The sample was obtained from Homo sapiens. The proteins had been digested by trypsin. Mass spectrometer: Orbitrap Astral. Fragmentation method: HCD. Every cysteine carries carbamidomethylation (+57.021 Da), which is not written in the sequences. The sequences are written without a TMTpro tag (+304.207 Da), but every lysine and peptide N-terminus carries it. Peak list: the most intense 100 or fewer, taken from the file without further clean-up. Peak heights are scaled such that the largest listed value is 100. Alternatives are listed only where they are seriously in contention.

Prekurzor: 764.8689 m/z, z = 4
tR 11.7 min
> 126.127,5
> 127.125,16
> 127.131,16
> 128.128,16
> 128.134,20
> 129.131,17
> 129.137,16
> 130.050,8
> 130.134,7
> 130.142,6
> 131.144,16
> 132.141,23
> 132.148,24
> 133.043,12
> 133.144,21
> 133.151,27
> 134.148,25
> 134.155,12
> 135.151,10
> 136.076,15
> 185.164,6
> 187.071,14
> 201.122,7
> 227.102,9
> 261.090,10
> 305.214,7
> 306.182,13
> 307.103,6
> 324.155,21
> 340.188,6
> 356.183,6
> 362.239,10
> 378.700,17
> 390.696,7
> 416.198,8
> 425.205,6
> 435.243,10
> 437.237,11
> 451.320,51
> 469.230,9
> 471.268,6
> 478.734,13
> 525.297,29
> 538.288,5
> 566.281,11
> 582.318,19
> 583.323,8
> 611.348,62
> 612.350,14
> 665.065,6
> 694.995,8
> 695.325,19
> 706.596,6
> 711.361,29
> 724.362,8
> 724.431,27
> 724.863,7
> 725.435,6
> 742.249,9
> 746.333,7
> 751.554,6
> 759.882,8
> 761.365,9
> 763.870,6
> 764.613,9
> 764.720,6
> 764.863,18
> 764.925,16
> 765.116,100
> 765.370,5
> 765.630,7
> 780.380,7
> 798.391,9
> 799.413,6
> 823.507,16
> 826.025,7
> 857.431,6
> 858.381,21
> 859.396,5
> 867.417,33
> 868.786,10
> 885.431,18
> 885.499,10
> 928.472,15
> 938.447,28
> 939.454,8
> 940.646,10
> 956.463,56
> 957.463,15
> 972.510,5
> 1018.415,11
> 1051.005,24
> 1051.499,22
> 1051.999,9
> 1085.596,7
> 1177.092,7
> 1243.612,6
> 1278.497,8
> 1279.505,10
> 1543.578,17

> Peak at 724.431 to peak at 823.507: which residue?
Gap: 99.076 | Match: valine (V) | Residue mass: 99.068

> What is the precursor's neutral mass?
The calculation (m/z − 1.00728) × 4 returns 3055.446 Da.

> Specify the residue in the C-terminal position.
Lysine, i.e. K.

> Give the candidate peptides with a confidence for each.
GYGESSAPPEIEEYCMEVLCK
P(correct): 0.99

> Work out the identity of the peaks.
611.35 -> y2, 956.46 -> b7, 451.32 -> y1, 867.42 -> b6-H2O, 711.36 -> b4, 525.30 -> b2, 938.45 -> b7-H2O, 724.43 -> y3, 133.15 -> tag reporter, 134.15 -> tag reporter, 1051.01 -> y14^2, 132.15 -> tag reporter, 132.14 -> tag reporter, 1051.50 -> y14^2 M+1, 133.14 -> tag reporter, 324.16 -> PPE internal, 128.13 -> tag reporter, 582.32 -> b3, 695.33 -> y8-NH3^2, 885.43 -> b6, 129.13 -> tag reporter, 823.51 -> y4, 129.14 -> tag reporter, 127.13 -> tag reporter, 128.13 -> tag reporter, 127.13 -> tag reporter, 131.14 -> tag reporter, 136.08 -> imm Y, 928.47 -> a7, 957.46 -> b7 M+1, 612.35 -> y2 M+1, 187.07 -> GE internal, 306.18 -> y2^2, 133.04 -> imm C(cam), 134.16 -> tag reporter, 437.24 -> PPEI internal, 566.28 -> PPEIE internal, 135.15 -> tag reporter, 362.24 -> b1, 261.09 -> ME internal, 469.23 -> PEIE internal, 227.10 -> PE internal, 1052.00 -> y14^2 M+2, 798.39 -> b5, 939.45 -> b7-H2O M+1, 583.32 -> b3 M+1, 130.13 -> tag reporter, 305.21 -> intact tag, 780.38 -> b5-H2O, 130.14 -> tag reporter, 857.43 -> a6, 725.44 -> y3 M+1, 1243.61 -> y7, 340.19 -> PEI internal, 126.13 -> tag reporter

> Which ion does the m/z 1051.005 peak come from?
m/z 1051.005 is y14^2: the last 14 residues (PPEIEEYCMEVLCK), charge 2+.

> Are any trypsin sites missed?
None were missed.